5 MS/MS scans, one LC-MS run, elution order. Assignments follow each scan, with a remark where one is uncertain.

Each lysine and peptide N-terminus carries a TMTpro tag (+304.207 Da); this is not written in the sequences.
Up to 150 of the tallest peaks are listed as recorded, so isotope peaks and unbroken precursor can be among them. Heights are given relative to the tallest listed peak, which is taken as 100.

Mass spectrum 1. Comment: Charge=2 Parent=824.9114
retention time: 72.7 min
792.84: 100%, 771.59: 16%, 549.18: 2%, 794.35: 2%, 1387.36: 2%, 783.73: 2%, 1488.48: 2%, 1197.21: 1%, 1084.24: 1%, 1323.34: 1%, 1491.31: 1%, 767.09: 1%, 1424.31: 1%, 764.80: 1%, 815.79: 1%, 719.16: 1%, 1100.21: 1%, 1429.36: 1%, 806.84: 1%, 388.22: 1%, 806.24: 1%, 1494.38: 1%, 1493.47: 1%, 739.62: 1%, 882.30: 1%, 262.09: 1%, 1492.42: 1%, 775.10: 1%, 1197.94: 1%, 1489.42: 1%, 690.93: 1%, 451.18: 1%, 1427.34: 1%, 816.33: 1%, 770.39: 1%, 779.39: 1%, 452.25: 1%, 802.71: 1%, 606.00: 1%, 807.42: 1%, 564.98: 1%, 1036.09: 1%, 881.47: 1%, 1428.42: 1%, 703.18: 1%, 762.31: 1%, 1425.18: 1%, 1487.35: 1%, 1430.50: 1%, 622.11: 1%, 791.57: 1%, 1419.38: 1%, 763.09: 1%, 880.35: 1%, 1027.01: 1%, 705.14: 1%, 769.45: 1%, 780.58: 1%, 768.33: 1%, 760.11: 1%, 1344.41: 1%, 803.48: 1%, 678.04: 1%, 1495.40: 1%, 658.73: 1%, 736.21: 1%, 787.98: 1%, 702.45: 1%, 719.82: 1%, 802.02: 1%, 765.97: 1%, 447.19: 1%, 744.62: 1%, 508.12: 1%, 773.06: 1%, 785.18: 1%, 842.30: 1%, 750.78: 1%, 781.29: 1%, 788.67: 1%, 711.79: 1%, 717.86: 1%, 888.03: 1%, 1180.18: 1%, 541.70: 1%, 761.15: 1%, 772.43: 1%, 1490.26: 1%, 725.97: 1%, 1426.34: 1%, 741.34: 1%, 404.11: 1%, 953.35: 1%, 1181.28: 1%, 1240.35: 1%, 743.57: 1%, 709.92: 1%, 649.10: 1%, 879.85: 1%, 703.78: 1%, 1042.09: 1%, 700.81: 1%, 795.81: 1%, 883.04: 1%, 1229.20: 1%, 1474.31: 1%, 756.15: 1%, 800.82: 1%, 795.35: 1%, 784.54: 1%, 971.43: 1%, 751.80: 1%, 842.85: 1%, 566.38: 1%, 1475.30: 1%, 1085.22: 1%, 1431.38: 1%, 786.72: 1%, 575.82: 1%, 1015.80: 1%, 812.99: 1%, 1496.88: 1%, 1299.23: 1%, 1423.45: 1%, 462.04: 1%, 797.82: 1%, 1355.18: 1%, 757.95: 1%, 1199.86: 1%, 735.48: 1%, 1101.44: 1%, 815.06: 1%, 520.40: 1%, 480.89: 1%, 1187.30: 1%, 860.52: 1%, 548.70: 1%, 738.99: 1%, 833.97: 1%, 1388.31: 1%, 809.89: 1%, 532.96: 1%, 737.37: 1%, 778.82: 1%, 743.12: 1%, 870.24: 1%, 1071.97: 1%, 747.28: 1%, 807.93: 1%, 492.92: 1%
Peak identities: no ion series assigned
Call: M(+15.99)IGFTTESAESR
Assignment confidence: leaning, 80%
Not ruled out: none close

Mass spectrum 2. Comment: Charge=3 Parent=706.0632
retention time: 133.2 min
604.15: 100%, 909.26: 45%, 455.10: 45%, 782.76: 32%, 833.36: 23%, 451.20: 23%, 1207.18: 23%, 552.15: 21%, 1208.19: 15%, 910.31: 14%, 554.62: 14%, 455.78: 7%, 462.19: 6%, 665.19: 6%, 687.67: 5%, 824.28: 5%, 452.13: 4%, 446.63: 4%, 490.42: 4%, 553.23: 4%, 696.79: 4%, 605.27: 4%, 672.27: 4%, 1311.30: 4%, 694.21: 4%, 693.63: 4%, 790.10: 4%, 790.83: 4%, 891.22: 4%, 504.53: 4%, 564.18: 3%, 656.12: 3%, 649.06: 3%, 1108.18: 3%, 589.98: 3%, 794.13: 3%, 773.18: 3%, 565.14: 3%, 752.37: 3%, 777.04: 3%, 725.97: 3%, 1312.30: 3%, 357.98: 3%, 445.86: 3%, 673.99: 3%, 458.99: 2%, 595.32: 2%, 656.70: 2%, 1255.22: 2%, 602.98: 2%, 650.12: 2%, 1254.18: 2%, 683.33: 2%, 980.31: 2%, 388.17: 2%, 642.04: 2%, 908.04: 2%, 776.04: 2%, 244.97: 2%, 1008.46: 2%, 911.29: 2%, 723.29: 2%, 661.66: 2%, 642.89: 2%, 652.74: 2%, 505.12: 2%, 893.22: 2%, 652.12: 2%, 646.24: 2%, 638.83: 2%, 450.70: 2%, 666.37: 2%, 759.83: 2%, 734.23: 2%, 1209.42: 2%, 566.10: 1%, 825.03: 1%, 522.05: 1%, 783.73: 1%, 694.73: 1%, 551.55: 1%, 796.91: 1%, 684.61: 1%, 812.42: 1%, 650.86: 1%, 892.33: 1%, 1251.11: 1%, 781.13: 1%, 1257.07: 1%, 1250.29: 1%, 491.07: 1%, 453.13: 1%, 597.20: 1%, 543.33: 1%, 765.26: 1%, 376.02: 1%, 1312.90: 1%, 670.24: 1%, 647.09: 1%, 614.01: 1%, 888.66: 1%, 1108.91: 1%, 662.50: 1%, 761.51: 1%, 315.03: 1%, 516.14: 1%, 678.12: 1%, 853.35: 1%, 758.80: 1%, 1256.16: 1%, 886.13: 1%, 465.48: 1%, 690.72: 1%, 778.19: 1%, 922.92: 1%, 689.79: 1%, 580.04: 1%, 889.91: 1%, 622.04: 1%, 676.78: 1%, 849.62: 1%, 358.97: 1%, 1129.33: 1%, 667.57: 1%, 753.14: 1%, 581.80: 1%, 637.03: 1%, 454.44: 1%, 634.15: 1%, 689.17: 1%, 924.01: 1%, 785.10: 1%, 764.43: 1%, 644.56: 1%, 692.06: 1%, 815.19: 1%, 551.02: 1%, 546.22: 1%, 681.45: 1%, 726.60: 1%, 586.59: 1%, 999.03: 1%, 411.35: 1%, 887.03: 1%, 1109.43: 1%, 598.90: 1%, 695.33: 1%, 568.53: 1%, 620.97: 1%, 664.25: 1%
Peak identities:
ion	m/z
y1 +K	451.20
y2 +T	552.15
y5 +PFL	909.26
y5++	455.10
b3 +TSA	564.18
b5 +TE	794.13
b7 +EG	980.31
b8++ +Q	554.62
b9 +V	1207.18
b9++	604.15
b12++ +PFL	782.76
b13++ +T	833.36
y1 isotope	452.13
y2 isotope	553.23
y5 isotope	910.31
b9 isotope	1208.19
Call: TSATEEGQVPFLTK
Assignment confidence: confident, 99%
Not ruled out: none close
Share of listed intensity explained: 59% | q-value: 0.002 | Protein match: Gp34.56 (34.56, B6V306)

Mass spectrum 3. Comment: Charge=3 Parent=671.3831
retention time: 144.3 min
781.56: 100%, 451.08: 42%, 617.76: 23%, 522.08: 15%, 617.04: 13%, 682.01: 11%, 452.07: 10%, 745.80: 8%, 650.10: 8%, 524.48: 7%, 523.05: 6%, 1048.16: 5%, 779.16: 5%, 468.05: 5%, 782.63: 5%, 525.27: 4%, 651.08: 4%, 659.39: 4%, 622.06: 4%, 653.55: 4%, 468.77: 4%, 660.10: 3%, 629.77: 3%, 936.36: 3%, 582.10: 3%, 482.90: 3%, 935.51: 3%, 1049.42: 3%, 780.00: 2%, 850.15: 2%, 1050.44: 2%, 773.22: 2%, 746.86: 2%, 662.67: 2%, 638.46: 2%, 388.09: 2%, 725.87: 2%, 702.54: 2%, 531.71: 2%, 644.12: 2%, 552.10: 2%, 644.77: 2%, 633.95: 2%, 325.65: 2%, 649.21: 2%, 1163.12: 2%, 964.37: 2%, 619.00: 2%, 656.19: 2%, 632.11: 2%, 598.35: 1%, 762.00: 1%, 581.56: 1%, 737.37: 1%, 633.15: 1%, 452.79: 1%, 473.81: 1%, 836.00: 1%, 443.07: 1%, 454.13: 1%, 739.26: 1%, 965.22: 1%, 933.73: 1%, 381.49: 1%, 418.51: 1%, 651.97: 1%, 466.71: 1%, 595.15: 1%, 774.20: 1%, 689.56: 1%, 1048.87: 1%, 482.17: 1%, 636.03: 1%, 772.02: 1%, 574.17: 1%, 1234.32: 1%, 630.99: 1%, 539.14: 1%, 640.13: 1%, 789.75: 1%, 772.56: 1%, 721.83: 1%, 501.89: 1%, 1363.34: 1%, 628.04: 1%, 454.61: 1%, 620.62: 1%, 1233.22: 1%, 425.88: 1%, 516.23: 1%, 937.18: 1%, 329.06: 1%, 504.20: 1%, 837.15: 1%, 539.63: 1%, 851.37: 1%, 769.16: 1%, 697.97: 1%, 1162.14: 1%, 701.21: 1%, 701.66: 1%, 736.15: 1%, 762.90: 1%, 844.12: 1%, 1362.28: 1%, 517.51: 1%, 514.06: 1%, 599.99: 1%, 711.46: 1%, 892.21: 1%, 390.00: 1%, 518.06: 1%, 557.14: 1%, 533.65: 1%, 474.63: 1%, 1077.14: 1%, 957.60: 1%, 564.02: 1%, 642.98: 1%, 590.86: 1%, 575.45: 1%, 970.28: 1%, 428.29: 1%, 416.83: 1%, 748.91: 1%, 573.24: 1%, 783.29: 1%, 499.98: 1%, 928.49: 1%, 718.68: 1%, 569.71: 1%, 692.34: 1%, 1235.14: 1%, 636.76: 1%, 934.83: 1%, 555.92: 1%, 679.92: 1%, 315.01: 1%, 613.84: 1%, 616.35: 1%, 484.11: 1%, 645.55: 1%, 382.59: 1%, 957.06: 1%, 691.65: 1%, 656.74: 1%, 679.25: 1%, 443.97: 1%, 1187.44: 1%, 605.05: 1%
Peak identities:
ion	m/z
y1 +K	451.08
y2 +A	522.08
y3 +Q	650.10
y4 +E	779.16
y5 +A	850.15
y6++ +N	482.90
b6	935.51
b6++	468.05
b7 +I	1048.16
b7++	524.48
b9++ +NA	617.76
b10++ +E	682.01
b11++ +Q	745.80
b12++ +A	781.56
y1 isotope	452.07
y2 isotope	523.05
y3 isotope	651.08
y4 isotope	780.00
Call: GVIM(+15.99)DVINAEQAK
Assignment confidence: confident, 99%
Not ruled out: none close
Share of listed intensity explained: 59% | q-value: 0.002

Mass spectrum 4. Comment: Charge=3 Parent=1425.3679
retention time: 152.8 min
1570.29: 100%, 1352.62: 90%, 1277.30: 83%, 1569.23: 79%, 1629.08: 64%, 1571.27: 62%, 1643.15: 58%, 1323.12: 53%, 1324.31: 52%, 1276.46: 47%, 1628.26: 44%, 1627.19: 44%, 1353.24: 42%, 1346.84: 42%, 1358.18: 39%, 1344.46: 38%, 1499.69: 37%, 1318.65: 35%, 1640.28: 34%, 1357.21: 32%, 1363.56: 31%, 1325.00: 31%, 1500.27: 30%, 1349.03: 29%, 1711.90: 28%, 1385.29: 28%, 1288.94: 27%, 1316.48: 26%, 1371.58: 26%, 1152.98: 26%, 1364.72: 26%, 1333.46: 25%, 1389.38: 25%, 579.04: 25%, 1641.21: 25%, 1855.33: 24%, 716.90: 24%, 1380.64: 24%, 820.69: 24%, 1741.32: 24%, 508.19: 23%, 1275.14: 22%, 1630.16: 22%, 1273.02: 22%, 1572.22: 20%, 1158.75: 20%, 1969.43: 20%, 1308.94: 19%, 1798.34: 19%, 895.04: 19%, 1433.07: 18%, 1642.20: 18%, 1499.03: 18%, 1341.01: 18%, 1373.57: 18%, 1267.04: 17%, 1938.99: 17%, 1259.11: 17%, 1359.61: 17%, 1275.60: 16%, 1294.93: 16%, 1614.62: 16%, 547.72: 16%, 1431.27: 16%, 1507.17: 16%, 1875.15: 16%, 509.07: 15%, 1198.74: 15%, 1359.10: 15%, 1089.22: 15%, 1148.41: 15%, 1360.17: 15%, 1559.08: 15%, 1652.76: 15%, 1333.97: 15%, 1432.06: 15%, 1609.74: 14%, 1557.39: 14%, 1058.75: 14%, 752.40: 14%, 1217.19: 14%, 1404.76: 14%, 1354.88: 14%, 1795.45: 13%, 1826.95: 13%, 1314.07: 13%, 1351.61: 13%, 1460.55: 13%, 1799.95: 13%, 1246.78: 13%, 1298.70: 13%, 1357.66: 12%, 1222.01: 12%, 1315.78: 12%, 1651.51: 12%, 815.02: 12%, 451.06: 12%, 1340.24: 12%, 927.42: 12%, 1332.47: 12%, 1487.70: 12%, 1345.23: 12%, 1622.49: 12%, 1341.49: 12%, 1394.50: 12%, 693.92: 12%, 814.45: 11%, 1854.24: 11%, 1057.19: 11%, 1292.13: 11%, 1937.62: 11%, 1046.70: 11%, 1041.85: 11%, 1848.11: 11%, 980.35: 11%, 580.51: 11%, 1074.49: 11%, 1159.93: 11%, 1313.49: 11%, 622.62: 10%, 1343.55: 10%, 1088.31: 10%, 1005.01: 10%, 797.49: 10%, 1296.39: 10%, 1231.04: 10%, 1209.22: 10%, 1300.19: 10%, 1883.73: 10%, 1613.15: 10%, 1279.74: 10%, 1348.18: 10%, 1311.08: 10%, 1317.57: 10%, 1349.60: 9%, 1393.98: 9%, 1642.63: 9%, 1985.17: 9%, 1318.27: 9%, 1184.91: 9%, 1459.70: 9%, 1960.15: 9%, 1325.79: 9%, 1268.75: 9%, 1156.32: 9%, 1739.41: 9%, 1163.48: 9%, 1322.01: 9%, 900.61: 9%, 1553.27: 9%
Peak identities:
ion	m/z
y10	1358.18
y12 +PD	1570.29
y15 +NVA	1854.24
y16 +D	1969.43
y26++	1499.69
b16++	980.35
b18++ +TD	1088.31
b19++ +E	1152.98
b23++	1352.62
b27++	1559.08
b28++ +T	1609.74
y10 isotope	1359.10
y12 isotope	1571.27
Call: GQYHAGEIDGVPVPAYTDEDNVAPDSNTETFVAGK via the M+2 peak
Assignment confidence: leaning, 75%
Not ruled out: GQ(+0.98)YHAGEIDGVPVPAYTDEDNVAPDSNTETFVAGK via the M+1 peak (doubtful, 5%)

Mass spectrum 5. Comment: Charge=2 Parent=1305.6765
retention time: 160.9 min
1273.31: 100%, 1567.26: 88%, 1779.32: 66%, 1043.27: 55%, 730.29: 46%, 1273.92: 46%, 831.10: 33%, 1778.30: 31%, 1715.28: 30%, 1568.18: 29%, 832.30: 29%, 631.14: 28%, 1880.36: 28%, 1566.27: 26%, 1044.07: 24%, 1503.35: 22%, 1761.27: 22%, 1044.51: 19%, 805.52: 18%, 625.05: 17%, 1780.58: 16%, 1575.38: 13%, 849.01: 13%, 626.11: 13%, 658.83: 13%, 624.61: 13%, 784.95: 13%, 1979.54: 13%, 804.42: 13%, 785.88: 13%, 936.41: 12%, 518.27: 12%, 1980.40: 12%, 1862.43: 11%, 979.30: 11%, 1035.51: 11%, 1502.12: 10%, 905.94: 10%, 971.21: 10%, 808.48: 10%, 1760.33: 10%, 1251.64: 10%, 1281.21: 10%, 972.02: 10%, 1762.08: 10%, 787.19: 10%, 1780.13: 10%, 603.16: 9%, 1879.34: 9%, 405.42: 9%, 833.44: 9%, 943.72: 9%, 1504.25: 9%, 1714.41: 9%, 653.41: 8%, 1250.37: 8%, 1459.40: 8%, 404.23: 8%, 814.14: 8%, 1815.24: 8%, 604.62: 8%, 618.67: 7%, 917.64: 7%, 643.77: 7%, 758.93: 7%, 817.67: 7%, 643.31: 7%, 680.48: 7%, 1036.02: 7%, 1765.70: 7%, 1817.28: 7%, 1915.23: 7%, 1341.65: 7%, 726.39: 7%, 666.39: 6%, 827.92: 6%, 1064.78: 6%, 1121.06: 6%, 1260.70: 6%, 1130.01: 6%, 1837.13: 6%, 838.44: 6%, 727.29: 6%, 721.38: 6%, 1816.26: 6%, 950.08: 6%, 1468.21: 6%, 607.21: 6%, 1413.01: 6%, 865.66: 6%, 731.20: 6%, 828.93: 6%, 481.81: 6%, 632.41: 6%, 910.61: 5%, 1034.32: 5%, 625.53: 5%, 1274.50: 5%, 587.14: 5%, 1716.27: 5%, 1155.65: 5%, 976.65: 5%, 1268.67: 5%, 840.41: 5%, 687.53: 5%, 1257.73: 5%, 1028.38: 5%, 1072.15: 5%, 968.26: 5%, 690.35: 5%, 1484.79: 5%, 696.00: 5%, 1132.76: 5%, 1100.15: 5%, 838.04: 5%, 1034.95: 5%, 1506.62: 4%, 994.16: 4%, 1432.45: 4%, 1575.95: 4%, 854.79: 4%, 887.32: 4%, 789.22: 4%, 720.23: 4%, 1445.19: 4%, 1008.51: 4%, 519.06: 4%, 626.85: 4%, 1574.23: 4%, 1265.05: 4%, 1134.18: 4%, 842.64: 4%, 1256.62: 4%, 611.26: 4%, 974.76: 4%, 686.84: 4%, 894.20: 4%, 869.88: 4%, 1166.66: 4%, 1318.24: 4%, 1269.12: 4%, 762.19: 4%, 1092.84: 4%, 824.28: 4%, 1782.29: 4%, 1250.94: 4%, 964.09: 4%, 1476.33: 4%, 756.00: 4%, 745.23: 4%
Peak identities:
ion	m/z
y5	607.21
y7 +IE	849.01
y9 +AD	1035.51
b1 +V	404.23
b2 +N	518.27
b3 +I	631.14
b4 +V	730.29
b5 +T	831.10
b7 +PD	1043.27
b11	1459.40
a3	603.16
b4 isotope	731.20
Call: VNIVTPDGPVYDADIEM(+15.99)VSVR via the M+1 peak
Assignment confidence: confident, 99%
Not ruled out: none close
Share of listed intensity explained: 14% | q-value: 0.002

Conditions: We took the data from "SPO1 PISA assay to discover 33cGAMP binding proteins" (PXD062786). Sample organism: Bacillus phage SPO1. Sample details: material: phage-infected cell lysate; extract: soluble protein after heat treatment (PISA); multiplexed conditions: buffer control, 3′3′-cGAMP 200 µM, 3′3′-cGG 200 µM; heat gradient 48–58 °C. Proteins were digested with trypsin. Instrument = Orbitrap Eclipse; fragmentation = CID. Fragments were measured at unit resolution, so match them within 0.5 m/z.